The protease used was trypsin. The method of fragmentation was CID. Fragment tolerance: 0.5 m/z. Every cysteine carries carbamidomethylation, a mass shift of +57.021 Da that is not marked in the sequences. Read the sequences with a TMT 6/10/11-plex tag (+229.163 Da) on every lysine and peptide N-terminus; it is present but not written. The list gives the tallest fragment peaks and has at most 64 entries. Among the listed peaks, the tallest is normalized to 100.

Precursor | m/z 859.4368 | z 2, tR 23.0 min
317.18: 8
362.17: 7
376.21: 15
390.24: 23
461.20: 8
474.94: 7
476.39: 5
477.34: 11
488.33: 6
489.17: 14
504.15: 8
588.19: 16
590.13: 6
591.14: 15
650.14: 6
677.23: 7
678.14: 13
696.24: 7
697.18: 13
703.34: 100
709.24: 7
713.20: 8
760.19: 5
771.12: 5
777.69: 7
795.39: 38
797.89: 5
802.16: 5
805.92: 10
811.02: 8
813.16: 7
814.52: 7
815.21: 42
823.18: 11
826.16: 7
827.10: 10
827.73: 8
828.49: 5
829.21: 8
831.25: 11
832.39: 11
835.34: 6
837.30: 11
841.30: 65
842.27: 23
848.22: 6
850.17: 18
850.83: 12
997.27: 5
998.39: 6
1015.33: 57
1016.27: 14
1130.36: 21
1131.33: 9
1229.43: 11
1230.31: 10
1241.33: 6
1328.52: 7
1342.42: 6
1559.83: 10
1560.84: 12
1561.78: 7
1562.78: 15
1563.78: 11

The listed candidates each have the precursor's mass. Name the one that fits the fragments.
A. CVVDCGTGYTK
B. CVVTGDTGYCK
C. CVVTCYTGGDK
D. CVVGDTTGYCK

CVVDCGTGYTK, labeled A.

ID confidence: 99%
What each peak is: 703.34: b4, 1015.33: y7, 390.24: b1, 1130.36: y8, 850.17: precursor-H2O^2+, 588.19: b3, 376.21: y1, 489.17: b2, 1016.27: y7 13C, 697.18: y4, 837.30: y6-H2O, 477.34: y2, 1229.43: y9, 1230.31: y9 13C, 1131.33: y8 13C, 461.20: a2, 362.17: a1, 1328.52: y10, 1241.33: b9, 835.34: a5, 998.39: y7-NH3, 1342.42: b10, 997.27: y7-H2O